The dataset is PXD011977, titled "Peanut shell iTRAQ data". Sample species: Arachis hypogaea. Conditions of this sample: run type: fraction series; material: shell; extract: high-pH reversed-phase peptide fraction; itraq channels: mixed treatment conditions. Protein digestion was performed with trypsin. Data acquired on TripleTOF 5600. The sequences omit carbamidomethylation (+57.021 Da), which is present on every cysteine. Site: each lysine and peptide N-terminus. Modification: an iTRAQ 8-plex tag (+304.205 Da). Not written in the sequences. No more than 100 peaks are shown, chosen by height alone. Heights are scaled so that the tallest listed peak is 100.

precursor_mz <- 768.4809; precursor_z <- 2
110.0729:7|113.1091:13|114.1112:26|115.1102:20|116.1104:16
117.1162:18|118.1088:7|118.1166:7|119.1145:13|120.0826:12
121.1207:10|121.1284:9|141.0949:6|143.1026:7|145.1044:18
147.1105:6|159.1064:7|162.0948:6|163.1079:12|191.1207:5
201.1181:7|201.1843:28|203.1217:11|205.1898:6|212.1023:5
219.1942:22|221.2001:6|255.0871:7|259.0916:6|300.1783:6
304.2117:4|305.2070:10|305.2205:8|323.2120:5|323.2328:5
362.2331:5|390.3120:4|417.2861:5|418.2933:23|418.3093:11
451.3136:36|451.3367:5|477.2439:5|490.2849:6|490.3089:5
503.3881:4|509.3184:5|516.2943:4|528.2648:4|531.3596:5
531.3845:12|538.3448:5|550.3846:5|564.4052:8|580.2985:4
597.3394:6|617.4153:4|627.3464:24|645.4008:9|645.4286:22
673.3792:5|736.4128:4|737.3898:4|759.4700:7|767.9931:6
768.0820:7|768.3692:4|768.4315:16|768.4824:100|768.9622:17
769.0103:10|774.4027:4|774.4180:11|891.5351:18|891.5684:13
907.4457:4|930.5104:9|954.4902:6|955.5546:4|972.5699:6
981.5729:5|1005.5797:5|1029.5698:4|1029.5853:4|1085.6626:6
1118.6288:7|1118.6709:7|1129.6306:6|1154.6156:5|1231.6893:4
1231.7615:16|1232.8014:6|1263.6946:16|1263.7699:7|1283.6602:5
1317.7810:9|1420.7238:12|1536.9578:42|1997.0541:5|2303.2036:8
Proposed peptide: LLNPTELK
Assignment confidence: 0.98
Precursor mass error: -4.7 ppm
Explained intensity: 38%
Bond coverage: 5 of 7
Observed mass: 1534.947 Da
Annotated peaks: 451.3136 (y1+ +K); 564.4052 (y2+ +L); 891.5351 (y5+ +PTE); 1005.5797 (y6+ +N); 1118.6709 (y7+ +L); 418.2933 (b1+ +L); 531.3845 (b2+ +L); 645.4286 (b3+ +N); 972.5699 (b6+ +PTE); 1085.6626 (b7+ +L); 955.5546 (b6-NH3+); 503.3881 (a2+); 759.4700 (precursor-H2O++); 768.4824 (precursor++); 113.1091 (tag reporter); 114.1112 (tag reporter); 115.1102 (tag reporter); 116.1104 (tag reporter); 117.1162 (tag reporter); 118.1088 (tag reporter); 118.1166 (tag reporter); 119.1145 (tag reporter); 121.1207 (tag reporter)